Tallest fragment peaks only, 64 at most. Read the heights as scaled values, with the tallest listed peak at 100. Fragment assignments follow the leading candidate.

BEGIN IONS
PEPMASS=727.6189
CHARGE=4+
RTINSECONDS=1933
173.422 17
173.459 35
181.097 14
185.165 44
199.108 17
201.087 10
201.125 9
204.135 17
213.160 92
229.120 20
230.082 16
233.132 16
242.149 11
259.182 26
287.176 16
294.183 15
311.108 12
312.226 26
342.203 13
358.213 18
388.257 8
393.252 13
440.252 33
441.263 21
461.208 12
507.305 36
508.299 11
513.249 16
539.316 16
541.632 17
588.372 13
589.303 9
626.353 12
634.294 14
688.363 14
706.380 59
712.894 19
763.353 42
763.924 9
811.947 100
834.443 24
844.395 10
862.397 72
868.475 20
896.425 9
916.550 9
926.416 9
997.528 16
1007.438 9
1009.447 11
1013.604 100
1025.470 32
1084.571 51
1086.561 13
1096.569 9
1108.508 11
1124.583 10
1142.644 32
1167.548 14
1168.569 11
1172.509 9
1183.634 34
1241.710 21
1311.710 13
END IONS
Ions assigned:
- y3, 393.25
- y6, 706.38
- y8, 997.53
- y9, 1084.57
- y10, 1183.63
- y11, 1311.71
- y12^2, 712.89
- y14^2, 811.95
- y14^3, 541.63
- y15^2, 868.48
- b5, 634.29
- b7, 862.40
- b8, 1025.47
- b9, 1172.51
- y6-H2O, 688.36
- b7-H2O, 844.40
- b8-H2O, 1007.44
- a2, 201.09
- internal-PTLQ, 440.25
- internal-PTDF, 461.21
- internal-PTLQVS, 626.35
Peptide call: (+26.02)-DSNKYEVYM(+15.99)LPTLQVSYKPTDFVK
Assignment confidence: moderate
Could also be: none close
Measured neutral mass: 2906.446 Da

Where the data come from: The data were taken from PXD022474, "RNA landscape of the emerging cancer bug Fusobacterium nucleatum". Origin (species): Fusobacterium nucleatum subsp. nucleatum ATCC 23726. Sample details: strain: ATCC 23726. Digest: trypsin. The spectra come from Orbitrap Fusion, and fragmentation was by HCD.